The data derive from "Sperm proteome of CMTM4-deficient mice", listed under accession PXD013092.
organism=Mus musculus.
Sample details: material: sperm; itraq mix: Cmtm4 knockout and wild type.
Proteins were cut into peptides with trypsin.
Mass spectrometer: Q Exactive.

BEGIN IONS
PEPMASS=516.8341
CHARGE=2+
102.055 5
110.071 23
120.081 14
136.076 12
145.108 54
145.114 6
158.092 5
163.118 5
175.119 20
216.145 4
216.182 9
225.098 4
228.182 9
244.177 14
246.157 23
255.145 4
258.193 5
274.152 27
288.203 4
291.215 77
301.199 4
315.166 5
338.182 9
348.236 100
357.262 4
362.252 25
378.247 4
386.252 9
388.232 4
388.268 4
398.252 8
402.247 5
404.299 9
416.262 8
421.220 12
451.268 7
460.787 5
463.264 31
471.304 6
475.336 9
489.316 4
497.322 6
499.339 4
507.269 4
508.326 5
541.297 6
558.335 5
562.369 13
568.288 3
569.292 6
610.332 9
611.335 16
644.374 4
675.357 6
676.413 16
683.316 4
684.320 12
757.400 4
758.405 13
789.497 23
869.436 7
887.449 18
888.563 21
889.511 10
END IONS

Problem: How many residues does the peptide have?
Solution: A total of 7 residues.

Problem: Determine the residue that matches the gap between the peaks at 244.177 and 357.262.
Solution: The residue mass of leucine or isoleucine (L/I) is 113.084, which matches the gap of 113.085.

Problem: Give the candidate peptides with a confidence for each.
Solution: (itraq4)-VLNSLAK(itraq4) 0.99

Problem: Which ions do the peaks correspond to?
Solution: 291.215 [y1] | 362.252 [y2] | 475.336 [y3] | 562.369 [y4] | 676.413 [y5] | 789.497 [y6] | 244.177 [b1] | 357.262 [b2] | 471.304 [b3] | 558.335 [b4] | 216.182 [a1] | 508.326 [prec-NH3²⁺] | 315.166 [int. LNS] | 145.108 [cleaved tag]

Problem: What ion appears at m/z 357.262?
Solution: The ion b2 accounts for m/z 357.262: the first 2 residues (VL), charge 1+.

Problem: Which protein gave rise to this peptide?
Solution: Hormone-sensitive lipase (Lipe, P54310), residues 317 to 323.

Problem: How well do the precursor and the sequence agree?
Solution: Calculated m/z 516.8364 implies an error of -4.5 ppm.

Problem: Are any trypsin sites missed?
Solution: No.